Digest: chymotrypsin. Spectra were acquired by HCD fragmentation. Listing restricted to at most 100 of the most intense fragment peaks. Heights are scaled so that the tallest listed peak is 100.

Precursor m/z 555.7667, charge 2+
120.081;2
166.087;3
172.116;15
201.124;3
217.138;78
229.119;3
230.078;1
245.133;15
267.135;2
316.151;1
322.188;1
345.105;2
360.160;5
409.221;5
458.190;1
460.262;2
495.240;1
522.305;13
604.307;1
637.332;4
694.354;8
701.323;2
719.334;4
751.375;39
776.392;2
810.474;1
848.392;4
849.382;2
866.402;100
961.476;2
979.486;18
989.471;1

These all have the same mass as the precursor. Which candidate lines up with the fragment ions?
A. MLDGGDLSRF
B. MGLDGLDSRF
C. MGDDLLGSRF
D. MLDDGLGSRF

Answer A: MLDGGDLSRF. The b and y ions that match come to 11 for A, 6 for B, 4 for C and 8 for D.

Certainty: very strong, 99%
Annotated peaks: 866.40 (y(8)); 217.14 (a(2)); 751.38 (y(7)); 979.49 (y(9)); 245.13 (b(2)); 522.31 (y(4)); 694.35 (y(6)); 360.16 (b(3)); 409.22 (y(3)); 637.33 (y(5)); 848.39 (y(8)-H2O); 166.09 (y(1)); 229.12 (int LD); 201.12 (int LS); 849.38 (y(8)-NH3); 961.48 (y(9)-H2O); 120.08 (Imm-F); 345.11 (int DGGD); 316.15 (int DLS); 322.19 (y(2)); 230.08 (int DGG)